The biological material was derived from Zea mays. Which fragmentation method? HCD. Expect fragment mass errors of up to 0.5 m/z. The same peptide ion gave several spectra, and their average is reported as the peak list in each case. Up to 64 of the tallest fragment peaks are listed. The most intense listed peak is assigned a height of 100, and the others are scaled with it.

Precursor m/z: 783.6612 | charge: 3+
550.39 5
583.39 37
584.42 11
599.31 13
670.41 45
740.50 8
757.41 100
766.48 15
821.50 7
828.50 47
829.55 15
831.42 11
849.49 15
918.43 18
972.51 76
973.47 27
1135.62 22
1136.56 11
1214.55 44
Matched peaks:
583.39 → y5
670.41 → y6
757.41 → y7
828.50 → y8
972.51 → y10
1135.62 → y11
599.31 → b6
849.49 → b8
550.39 → b10 2+
1214.55 → b11
740.50 → y7-NH3
918.43 → b9-H2O
821.50 → a8
831.42 → b8-H2O or b16-H2O 2+
584.42 → y5 13C
829.55 → y8 13C
973.47 → y10 13C
1136.56 → y11 13C
Top candidate: PSHGYGYSSYDYGSASSGYTSR - 0.90
Chemical formula: C102H137N27O38 | Matched intensity: 97% | Bonds covered: 9 of 21